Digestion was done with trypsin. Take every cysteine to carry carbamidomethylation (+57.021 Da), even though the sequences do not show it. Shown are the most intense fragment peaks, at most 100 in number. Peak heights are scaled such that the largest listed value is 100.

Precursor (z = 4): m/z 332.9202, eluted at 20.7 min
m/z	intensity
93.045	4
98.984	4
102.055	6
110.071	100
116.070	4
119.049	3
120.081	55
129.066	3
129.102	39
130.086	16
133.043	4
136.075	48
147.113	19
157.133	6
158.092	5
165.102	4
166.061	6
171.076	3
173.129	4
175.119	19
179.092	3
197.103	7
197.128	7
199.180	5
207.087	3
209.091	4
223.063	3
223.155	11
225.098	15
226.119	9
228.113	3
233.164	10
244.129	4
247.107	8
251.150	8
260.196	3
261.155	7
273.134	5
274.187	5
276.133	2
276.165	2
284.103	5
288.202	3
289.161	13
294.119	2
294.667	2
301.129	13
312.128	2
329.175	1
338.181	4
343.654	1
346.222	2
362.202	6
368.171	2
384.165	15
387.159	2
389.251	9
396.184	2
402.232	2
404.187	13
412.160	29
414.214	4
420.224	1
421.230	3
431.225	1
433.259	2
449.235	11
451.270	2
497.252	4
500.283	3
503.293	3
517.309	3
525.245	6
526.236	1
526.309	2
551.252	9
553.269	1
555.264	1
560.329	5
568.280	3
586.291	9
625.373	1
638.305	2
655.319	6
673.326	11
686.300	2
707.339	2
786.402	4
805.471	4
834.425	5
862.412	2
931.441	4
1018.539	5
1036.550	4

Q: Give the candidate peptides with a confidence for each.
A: {"EYHLLSHSTNK": "99%"}

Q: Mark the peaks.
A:
  110.07 H immonium
  136.08 Y immonium
  129.10 y1-H2O
  412.16 b3-H2O
  147.11 y1
  130.09 y1-NH3
  225.10 int. SH
  301.13 int. YH
  673.33 y6
  449.24 y4
  223.16 int. HL-CO
  586.29 y5
  251.15 int. HL
  261.16 y2
  197.10 int. SH-CO
  102.06 a1
  362.20 y3
  525.25 b4-H2O
  655.32 y6-H2O
  273.13 int. YH-CO
  1018.54 y9-H2O
  1036.55 y9
  414.21 int. YHL
  338.18 int. LSH
  786.40 y7
  244.13 y2-NH3
  207.09 int. SH-H2O
  568.28 y5-H2O
  862.41 b7-H2O
  294.12 int. SHS-H2O
  312.13 int. SHS
  431.23 y4-H2O

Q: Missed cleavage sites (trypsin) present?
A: None were missed.

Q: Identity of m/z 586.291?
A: The peak at m/z 586.291 is the ion y5, which here means the last 5 residues (HSTNK), charge 1+.

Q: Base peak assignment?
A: You are looking at H immonium at m/z 110.071, which corresponds to the immonium ion of histidine.

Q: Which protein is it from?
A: N-acyl-aliphatic-L-amino acid amidohydrolase (C4Q2I8), residues 371 to 381 (shared; other genes: 1).